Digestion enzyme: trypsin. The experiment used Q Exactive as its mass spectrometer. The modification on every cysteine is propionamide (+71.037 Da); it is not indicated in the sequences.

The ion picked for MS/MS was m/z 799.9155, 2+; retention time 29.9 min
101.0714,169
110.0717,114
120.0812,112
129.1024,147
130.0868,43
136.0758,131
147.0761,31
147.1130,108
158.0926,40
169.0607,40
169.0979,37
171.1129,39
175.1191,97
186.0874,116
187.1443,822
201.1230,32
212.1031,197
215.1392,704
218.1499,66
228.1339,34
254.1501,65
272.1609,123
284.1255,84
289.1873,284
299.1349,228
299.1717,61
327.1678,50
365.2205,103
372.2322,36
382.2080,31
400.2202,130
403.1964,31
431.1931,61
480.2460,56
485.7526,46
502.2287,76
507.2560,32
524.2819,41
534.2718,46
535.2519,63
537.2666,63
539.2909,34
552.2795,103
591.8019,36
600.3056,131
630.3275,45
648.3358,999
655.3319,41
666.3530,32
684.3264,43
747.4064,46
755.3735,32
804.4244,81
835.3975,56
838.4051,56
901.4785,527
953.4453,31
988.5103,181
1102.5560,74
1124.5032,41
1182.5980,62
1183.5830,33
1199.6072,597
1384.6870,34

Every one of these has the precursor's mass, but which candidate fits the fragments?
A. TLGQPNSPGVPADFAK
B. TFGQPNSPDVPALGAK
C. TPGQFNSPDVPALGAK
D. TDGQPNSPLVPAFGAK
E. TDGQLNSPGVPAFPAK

Result: A, TLGQPNSPGVPADFAK. b and y ions matched: 16 for A, 2 for B, 2 for C, 2 for D and 2 for E.

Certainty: very strong, 99%
Peak identities: 147.1130: y1 | 218.1499: y2 | 365.2205: y3 | 480.2460: y4 | 648.3358: y6 | 747.4064: y7 | 804.4244: y8 | 901.4785: y9 | 988.5103: y10 | 1102.5560: y11 | 1199.6072: y12 | 600.3056: y12^2 | 1384.6870: y14 | 215.1392: b2 | 272.1609: b3 | 400.2202: b4 | 129.1024: y1-18 | 130.0868: y1-17 | 201.1230: y2-17 | 630.3275: y6-18 | 485.7526: y10-18^2 | 655.3319: y13-18^2 | 254.1501: b3-18 | 382.2080: b4-18 | 835.3975: b9-17 | 187.1443: a2 | 158.0926: int. GQ-28 | 169.0979: int. PA | 171.1129: int. LG | 186.0874: int. GQ | 212.1031: int. PN | 284.1255: int. PAD | 299.1349: int. PNS | 299.1717: int. LGQ | 431.1931: int. PADF | 502.2287: int. PADFA | 537.2666: int. PGVPAD | 552.2795: int. PNSPGV | 101.0714: imm Q | 120.0812: imm F